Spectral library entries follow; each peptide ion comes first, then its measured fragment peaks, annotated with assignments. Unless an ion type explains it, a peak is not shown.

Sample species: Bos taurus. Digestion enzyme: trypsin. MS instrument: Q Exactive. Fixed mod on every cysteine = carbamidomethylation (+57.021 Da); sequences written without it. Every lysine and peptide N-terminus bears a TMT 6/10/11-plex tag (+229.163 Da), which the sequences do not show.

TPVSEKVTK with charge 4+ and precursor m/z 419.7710
mz[102.056]=19 [E immonium] mz[230.171]=99 [cleaved tag] mz[303.224]=15 [a_1] mz[331.219]=100 [b_1] mz[376.277]=49 [y_1] mz[400.276]=3 [a_2] mz[428.269]=2 [b_2] mz[467.329]=18 [y_4++] mz[477.325]=40 [y_2] mz[499.345]=6 [a_3]
mz[522.845]=3 [y_5-H2O++] mz[527.341]=17 [b_3] mz[531.851]=12 [y_5++] mz[550.841]=20 [b_6++] mz[566.363]=5 [y_6-H2O++] mz[574.342]=13 [SEK internal] mz[575.367]=38 [y_6++] mz[576.389]=16 [y_3] mz[596.362]=9 [b_4-H2O] mz[614.376]=5 [b_4]
mz[673.409]=2 [VSEK internal]
Confidence in the match: 99%